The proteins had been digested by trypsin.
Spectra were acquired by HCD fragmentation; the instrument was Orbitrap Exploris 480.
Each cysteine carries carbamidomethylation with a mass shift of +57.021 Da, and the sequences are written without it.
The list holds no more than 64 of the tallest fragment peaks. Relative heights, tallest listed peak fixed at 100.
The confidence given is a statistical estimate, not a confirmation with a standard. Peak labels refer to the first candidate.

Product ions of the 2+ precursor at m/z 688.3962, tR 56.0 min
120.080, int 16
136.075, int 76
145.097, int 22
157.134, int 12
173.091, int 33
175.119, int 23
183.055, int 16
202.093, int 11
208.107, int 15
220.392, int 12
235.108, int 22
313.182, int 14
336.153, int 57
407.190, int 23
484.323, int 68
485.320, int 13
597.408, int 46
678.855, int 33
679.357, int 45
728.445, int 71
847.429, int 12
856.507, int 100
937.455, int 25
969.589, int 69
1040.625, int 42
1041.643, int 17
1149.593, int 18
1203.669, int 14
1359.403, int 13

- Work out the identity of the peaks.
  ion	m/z
y1 +R	175.119
y4 +PVI	484.323
y5 +I	597.408
y6 +M	728.445
y7 +Q	856.507
y8 +L	969.589
y9 +A	1040.625
b2 +TA	173.091
b3 +Y	336.153
b4 +A	407.190
a2	145.097
internal-AY	235.108
immonium Y	136.075

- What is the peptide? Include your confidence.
  TAYALQMIPVIR
Est. probability: 0.90

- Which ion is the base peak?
  What appears at m/z 856.507 is y7, namely the last 7 residues (QMIPVIR), charge 1+.

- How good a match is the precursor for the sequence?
  Calculated m/z 688.3919 implies an error of +6.2 ppm.

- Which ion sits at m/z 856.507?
  Assignment for m/z 856.507: y7, i.e. the last 7 residues (QMIPVIR), charge 1+.

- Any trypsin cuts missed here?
  None present.